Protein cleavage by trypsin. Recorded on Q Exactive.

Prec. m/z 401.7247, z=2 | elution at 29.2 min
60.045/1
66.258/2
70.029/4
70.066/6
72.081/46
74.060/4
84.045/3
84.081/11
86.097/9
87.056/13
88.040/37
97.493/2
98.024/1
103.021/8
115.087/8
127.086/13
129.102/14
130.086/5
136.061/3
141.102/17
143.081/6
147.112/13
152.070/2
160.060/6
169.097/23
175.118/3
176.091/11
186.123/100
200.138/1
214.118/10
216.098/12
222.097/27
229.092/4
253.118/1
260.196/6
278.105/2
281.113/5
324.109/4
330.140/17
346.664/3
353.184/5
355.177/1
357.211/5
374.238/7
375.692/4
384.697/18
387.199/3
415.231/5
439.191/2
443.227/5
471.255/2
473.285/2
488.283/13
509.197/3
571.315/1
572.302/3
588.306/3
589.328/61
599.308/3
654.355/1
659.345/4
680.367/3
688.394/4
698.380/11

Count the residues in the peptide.
The peptide is 7 residues long.

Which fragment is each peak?
72.081  immonium V
74.060  immonium T
84.081  immonium K-17
86.097  immonium L/I
87.056  a1
129.102  y1-18
130.086  y1-17
147.112  y1
186.123  a2
214.118  b2
216.098  TN internal
229.092  NN internal
260.196  y2
330.140  TNN internal
357.211  y3-17
374.238  y3
471.255  y4-17
488.283  y4
571.315  y5-18
572.302  y5-17
589.328  y5
688.394  y6

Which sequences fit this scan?
NVTNNLK
Assignment confidence: 0.99

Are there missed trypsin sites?
None present.

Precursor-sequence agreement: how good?
By calculation the m/z is 401.7245, which means an error of +0.5 ppm.

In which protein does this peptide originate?
Tropomyosin alpha-4 chain (Tpm4, P09495, Rattus norvegicus), residues 163 to 169 (shared; other genes: 8).